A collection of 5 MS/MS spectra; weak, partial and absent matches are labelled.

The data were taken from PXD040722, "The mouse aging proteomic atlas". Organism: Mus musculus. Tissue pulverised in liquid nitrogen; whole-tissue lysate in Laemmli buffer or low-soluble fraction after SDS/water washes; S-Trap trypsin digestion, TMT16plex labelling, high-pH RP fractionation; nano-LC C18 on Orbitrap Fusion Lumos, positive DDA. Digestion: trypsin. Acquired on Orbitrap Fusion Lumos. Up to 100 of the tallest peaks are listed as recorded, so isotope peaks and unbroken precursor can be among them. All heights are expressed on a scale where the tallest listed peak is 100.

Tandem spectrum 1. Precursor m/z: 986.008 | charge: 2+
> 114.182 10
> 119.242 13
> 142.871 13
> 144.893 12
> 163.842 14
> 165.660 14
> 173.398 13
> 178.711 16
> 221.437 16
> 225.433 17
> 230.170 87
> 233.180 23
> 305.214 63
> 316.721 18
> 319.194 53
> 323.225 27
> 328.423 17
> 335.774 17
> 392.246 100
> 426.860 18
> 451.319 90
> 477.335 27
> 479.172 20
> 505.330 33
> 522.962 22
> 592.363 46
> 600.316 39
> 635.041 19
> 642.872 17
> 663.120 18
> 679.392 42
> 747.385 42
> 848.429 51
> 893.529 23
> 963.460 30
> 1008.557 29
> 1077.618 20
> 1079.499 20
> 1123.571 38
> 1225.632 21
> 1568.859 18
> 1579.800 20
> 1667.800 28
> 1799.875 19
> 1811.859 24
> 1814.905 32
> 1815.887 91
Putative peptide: [+304.2071]-SISSLTDDTFC[+45.9877]K[+304.2071]
Confidence: strong
Source protein: Mimecan (Ogn, Q62000); Location: 245-256
Fragment annotation:
- 451.319: y1
- 600.316: y2
- 747.385: y3
- 848.429: y4
- 963.460: y5
- 392.246: b1
- 505.330: b2
- 592.363: b3
- 679.392: b4
- 893.529: b6
- 1008.557: b7
- 1123.571: b8
- 477.335: a2
- 305.214: tag ion

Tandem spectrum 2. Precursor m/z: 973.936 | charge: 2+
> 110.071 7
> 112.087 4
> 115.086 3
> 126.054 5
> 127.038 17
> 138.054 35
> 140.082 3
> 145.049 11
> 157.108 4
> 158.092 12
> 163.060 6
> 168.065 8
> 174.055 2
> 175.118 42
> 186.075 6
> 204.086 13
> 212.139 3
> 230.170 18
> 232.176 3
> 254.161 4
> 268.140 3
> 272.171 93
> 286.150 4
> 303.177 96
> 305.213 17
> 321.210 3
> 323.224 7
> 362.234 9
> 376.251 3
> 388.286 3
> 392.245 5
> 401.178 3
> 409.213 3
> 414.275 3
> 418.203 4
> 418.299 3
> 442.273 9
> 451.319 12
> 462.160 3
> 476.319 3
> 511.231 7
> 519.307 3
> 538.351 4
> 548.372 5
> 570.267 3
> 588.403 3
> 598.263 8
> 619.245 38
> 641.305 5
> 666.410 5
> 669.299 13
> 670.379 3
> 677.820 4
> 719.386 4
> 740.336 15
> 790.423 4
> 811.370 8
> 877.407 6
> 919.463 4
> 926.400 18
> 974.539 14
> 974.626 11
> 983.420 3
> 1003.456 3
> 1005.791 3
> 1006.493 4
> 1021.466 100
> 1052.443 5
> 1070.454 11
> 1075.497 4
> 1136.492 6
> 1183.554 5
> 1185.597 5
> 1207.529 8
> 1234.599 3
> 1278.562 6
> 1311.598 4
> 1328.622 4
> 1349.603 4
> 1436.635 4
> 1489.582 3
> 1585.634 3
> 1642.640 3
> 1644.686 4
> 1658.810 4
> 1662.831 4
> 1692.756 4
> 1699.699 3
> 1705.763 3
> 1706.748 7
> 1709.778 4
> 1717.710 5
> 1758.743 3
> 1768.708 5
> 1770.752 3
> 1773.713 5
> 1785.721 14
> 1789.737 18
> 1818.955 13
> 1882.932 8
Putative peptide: [+304.2071]-GC[+45.9877]SAAADGSLQW[+31.9898]DGAR
Confidence: weak
Fragment annotation:
- 175.118: y1
- 303.177: y3
- 418.203: y4
- 877.407: y7
- 1021.466: y9
- 1136.492: y10
- 1207.529: y11
- 1278.562: y12
- 1349.603: y13
- 1436.635: y14
- 1585.634: y15
- 362.234: b1
- 511.231: b2
- 598.263: b3
- 669.299: b4
- 740.336: b5
- 811.370: b6
- 926.400: b7
- 983.420: b8
- 1070.454: b9
- 1311.598: b11
- 1644.686: b13
- 157.108: y1-H2O
- 158.092: y1-NH3
- 286.150: y3-NH3
- 401.178: y4-NH3
- 619.245: y5-NH3
- 1003.456: y9-H2O
- 1052.443: b9-H2O
- 570.267: a3
- 641.305: a4
- 462.160: internal QW[+31.9898]D
- 112.087: immonium R-NH3
- 305.213: tag ion

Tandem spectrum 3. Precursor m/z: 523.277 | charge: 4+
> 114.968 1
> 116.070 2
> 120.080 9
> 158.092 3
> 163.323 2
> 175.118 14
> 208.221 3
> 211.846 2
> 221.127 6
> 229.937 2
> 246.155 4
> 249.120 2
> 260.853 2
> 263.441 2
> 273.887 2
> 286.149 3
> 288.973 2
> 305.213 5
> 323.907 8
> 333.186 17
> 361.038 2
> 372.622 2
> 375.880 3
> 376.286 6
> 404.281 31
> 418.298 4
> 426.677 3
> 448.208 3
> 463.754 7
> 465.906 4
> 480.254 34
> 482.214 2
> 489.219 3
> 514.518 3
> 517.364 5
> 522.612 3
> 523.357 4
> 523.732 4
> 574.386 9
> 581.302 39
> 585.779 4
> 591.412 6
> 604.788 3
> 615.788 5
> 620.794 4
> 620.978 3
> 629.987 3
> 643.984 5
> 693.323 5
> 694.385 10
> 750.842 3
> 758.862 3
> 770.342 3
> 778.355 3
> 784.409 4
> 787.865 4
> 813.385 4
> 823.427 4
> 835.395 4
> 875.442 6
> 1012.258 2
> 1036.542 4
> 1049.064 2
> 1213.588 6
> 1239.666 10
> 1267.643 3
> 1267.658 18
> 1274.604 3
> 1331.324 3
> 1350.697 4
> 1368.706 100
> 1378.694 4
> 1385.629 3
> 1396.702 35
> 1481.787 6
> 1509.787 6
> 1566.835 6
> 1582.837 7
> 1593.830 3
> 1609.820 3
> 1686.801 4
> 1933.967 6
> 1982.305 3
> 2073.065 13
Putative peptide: unknown

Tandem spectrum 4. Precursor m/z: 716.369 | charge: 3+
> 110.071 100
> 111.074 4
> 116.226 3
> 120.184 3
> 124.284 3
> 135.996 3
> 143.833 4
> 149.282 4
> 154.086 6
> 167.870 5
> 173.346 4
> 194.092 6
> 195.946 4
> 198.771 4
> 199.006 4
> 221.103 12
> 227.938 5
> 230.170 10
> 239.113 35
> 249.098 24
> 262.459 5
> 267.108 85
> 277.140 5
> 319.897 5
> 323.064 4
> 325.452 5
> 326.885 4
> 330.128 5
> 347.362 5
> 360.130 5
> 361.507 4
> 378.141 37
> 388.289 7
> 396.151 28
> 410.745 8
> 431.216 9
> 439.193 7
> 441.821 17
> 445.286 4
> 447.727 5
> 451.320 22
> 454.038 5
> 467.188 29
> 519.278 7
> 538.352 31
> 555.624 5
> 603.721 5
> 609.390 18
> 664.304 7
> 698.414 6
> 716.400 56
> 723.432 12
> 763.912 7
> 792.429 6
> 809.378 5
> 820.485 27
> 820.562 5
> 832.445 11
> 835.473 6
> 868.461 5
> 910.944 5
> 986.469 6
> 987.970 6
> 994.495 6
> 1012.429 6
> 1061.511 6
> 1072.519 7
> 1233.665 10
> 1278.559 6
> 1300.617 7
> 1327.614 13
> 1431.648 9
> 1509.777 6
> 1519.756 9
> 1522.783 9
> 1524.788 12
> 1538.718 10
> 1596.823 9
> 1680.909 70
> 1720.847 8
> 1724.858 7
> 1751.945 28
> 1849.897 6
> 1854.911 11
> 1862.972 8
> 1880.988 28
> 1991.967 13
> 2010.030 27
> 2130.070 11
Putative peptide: HEEAPGHRPTTNPNASK[TMTpro]
Confidence: very strong
Share of listed intensity explained: 61%; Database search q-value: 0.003; Source protein: Cysteine and glycine-rich protein 1 (Csrp1, P97315); Location: 92-108; Order not fixed by the main ion series: G6-R8, P9-N12
Fragment annotation:
- 451.320: y1
- 538.352: y2
- 609.390: y3
- 723.432: y4
- 820.485: y5
- 410.745: y5++
- 1233.665: y9
- 792.429: y12++
- 1680.909: y13
- 1751.945: y14
- 1880.988: y15
- 2010.030: y16
- 267.108: b2
- 396.151: b3
- 467.188: b4
- 1327.614: b12
- 664.304: b12++
- 1538.718: b14
- 832.445: y13-NH3++
- 1862.972: y15-H2O
- 249.098: b2-H2O
- 378.141: b3-H2O
- 239.113: a2
- 439.193: a4
- 330.128: internal EEA
- 110.071: immonium H
- 111.074: immonium H isotope

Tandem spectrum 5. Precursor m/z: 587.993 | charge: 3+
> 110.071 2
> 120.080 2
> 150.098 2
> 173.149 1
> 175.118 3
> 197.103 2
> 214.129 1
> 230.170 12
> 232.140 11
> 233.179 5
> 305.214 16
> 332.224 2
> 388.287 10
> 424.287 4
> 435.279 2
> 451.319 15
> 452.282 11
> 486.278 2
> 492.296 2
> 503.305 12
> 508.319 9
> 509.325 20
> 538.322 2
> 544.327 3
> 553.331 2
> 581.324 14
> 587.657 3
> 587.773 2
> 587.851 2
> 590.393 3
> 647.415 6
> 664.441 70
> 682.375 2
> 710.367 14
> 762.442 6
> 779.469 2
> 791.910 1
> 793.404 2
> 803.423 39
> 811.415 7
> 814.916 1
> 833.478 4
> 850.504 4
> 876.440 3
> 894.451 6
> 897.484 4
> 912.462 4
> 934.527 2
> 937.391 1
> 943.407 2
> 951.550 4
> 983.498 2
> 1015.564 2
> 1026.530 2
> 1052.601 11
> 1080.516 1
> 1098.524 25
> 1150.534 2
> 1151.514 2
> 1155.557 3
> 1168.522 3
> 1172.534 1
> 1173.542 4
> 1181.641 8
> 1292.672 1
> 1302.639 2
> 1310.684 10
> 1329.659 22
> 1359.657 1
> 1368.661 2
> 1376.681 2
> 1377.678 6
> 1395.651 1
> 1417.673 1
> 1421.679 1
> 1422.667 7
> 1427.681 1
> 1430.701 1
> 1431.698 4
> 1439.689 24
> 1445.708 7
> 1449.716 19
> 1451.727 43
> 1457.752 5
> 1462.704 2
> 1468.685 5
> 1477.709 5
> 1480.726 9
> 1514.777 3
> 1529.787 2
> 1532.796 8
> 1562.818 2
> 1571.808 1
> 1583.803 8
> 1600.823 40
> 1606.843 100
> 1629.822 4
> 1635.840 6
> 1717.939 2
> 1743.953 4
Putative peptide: unassigned